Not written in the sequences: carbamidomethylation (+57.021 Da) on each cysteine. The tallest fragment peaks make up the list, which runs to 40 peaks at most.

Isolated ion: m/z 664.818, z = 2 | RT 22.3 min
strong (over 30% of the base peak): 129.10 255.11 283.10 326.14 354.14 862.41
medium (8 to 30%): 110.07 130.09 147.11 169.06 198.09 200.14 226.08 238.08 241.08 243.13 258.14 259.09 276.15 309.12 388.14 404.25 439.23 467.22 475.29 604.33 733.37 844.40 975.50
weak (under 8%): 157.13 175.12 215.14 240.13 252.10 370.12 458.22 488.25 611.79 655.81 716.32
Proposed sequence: (-18.01)-EGGGAIEEEAKEK
Match probability: 75%
Observed mass: 1327.621 Da
Interpreted peaks: 147.11 -> y1, 276.15 -> y2, 404.25 -> y3, 475.29 -> y4, 604.33 -> y5, 733.37 -> y6, 862.41 -> y7, 975.50 -> y8, 488.25 -> y8++, 169.06 -> b2, 226.08 -> b3, 283.10 -> b4, 354.14 -> b5, 467.22 -> b6, 129.10 -> y1-H2O, 130.09 -> y1-NH3, 258.14 -> y2-H2O, 844.40 -> y7-H2O, 198.09 -> a3, 255.11 -> a4, 326.14 -> a5, 439.23 -> a6, 655.81 -> precursor-H2O++, 200.14 -> AK internal, 215.14 -> IE-CO internal, 241.08 -> EE-H2O internal, 243.13 -> IE internal, 259.09 -> EE internal, 370.12 -> EEE-H2O internal, 388.14 -> EEE internal, 458.22 -> EEAK internal

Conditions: Source species: Homo sapiens. PBAF (expressed in Expi293F cells) mixed 1:1 with acetylated nucleosome plus ADP-BeF3, cross-linked with DSS, acetone precipitated, reduced, alkylated, trypsin digested, C18 desalted; EASY-nLC, Q Exactive DDA, pLink2 analysis. The digest was prepared with trypsin. The instrument was Q Exactive, and the fragmentation method was HCD.